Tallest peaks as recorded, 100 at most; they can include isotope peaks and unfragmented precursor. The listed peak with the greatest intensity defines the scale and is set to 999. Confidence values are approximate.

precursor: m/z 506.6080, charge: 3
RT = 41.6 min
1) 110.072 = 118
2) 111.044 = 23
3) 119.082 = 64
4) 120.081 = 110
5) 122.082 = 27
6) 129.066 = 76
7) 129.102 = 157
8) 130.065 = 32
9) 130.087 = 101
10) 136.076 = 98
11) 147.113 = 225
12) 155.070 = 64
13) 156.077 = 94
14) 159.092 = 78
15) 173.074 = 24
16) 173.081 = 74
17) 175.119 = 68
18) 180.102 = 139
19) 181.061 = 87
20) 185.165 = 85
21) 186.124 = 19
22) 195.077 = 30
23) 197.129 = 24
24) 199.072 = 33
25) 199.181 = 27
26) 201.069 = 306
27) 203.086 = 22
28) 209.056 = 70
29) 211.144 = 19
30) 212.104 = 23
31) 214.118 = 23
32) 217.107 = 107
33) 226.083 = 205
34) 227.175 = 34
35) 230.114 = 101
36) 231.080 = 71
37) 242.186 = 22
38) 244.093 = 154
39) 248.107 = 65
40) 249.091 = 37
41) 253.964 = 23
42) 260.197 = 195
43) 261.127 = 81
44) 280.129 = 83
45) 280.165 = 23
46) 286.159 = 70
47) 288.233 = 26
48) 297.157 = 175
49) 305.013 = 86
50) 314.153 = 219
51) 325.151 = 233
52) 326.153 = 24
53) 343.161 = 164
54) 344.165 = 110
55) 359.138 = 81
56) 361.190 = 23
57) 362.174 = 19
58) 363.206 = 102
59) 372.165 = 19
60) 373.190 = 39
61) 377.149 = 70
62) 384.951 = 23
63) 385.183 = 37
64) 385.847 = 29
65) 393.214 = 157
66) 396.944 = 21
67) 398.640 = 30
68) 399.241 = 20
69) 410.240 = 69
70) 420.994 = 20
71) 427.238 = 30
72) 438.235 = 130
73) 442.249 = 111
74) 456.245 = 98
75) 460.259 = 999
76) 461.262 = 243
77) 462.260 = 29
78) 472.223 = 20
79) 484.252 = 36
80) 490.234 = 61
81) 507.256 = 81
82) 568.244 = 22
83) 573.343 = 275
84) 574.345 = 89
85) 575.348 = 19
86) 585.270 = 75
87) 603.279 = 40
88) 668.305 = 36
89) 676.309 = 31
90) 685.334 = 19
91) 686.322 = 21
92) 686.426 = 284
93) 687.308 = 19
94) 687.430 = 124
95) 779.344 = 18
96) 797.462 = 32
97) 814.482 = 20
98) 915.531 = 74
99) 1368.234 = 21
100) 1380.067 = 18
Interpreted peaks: y1 (147.113) | y2 (260.197) | y3 (363.206) | y4 (460.259) | y5 (573.343) | y6 (686.426) | y7 (814.482) | y8 (915.531) | b2 (244.093) | b3 (343.161) | b4 (456.245) | b5 (603.279) | y1-H2O (129.102) | y1-NH3 (130.087) | y2-H2O (242.186) | y4-H2O (442.249) | y7-NH3 (797.462) | b2-H2O (226.083) | b3-H2O (325.151) | b4-H2O (438.235) | b5-H2O (585.270) | b6-H2O (686.322) | b6-NH3 (687.308) | int(PC-CO) (173.074) | int(NV-CO) (186.124) | int(IL-CO) (199.181) | int(PC) (201.069) | int(LP) (211.144) | int(TQ-H2O) (212.104) | int(NV) (214.118) | int(IL) (227.175) | int(TQ) (230.114) | int(M[Oxidation]T-H2O) (231.080) | int(M[Oxidation]T) (249.091) | int(IM[Oxidation]) (261.127) | int(LPC) (314.153) | int(IM[Oxidation]T-H2O) (344.165) | int(M[Oxidation]TQ-H2O) (359.138) | int(IM[Oxidation]T) (362.174) | int(M[Oxidation]TQ) (377.149) | int(ILPC) (427.238) | int(IM[Oxidation]TQ) (490.234) | b3-H2O isotope (326.153) | y4 isotope (461.262) | y5 isotope (574.345) | y5 2nd isotope (575.348) | y6 isotope (687.430)
Rank 1: ENVIM[Oxidation]TQILPCIK, 99%
Mods: oxidation on M5 | Chemical formula: C66H116N16O20S2 | Calculated mass: 1516.7993 Da | Precursor error: +1.9 ppm | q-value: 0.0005 | Protein: Serine/threonine-protein phosphatase 2A 65 kDa regulatory subunit A alpha isoform (Ppp2r1a, Q76MZ3) | Organism: Mus musculus | Neutral mass: 1516.802 Da

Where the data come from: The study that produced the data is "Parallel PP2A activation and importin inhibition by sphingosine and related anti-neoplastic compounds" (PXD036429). Sample organism: Mus musculus. Sample details: material: recombinant PPP2R1A protein; treatment: 893-diazirine UV crosslinking; dose: 10 µM probe. The proteins had been digested by trypsin. MS instrument: Q Exactive HF | fragmentation: HCD.